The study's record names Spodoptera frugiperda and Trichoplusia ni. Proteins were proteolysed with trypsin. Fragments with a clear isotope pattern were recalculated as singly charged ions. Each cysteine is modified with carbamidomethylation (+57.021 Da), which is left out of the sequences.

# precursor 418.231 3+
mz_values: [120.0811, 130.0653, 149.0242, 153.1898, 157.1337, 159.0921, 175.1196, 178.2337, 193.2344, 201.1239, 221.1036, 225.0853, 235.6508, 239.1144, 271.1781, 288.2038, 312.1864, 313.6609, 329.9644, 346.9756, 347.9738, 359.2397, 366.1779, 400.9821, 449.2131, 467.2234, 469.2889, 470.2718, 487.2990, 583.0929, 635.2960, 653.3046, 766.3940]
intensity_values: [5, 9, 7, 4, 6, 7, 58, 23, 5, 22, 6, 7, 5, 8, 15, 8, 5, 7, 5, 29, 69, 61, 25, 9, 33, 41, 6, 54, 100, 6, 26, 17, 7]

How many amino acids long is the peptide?
Length: 10 residues.

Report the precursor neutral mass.
The expression (m/z − 1.00728) × 3 evaluates to 1251.671 Da.

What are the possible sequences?
1. DIHTWIQAIR - 99%

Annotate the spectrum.
159.0921 imm. W | 175.1196 y1 | 201.1239 a2 | 221.1036 int(HT-H2O) | 239.1144 int(HT) | 271.1781 y2-NH3 | 288.2038 y2 | 359.2397 y3 | 366.1779 b3 | 449.2131 b4-H2O | 467.2234 b4 | 469.2889 y4-H2O | 470.2718 y4-NH3 | 487.2990 y4 | 635.2960 b5-H2O | 653.3046 b5 | 766.3940 b6